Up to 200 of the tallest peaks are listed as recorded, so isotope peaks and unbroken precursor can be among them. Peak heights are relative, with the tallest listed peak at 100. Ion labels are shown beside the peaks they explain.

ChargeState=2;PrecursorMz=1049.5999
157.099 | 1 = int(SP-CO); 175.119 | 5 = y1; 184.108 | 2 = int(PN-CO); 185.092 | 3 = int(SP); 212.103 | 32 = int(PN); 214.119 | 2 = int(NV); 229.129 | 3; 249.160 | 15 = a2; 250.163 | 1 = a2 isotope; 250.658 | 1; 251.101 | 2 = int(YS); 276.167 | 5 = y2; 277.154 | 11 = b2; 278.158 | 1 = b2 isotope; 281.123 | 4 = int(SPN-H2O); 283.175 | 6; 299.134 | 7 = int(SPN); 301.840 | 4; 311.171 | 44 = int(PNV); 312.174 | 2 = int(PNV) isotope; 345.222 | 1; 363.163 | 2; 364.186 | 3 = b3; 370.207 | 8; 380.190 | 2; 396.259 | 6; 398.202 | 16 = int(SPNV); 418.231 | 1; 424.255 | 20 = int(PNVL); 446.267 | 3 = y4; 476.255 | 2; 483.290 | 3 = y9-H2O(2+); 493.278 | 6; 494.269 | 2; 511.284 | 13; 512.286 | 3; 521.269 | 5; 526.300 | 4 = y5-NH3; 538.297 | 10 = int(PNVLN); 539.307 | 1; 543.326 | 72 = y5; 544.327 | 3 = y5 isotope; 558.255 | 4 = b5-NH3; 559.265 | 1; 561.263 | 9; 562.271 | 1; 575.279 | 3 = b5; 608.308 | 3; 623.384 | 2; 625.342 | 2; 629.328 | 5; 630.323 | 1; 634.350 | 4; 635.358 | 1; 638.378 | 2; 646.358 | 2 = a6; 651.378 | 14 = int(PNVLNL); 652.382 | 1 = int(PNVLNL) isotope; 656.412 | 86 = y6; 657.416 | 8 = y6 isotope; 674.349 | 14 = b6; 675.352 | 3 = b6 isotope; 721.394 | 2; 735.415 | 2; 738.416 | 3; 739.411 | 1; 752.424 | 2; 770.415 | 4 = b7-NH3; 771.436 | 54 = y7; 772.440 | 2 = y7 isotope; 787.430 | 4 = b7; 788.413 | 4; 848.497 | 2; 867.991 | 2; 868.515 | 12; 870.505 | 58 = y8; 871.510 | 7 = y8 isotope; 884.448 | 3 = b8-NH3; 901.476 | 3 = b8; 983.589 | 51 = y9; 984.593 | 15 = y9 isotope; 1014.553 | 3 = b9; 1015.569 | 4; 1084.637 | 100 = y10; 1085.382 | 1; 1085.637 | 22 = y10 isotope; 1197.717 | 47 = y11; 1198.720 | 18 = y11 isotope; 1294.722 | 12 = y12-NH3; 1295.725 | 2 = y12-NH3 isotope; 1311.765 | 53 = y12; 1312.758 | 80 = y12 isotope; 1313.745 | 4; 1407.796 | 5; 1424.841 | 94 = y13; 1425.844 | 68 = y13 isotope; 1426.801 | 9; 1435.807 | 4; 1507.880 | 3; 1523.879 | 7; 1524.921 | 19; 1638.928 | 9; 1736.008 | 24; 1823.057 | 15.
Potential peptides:
#1 IYSPNVLNLTLVDLPGLTR (99%)
Modifications: none; Monoisotopic mass: 2097.1834 Da; Mass error: +0.9 ppm; Backbone bonds with an ion: 15 of 18; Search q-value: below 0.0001; Protein: Vacuolar protein sorting-associated protein 1 (SMACR_04485, A0A8S8ZX08); Organism: Sordaria macrospora

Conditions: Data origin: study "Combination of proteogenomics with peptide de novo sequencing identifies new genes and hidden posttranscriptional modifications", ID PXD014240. The sample is from Sordaria macrospora. Experimental condition: strain: R19027 (wild type); genotype: wild type; genome: PRJNA391581; material: mycelium; time: 7 days; medium: BMM liquid medium; method: trypsin digestion, pH 8. enzyme=trypsin.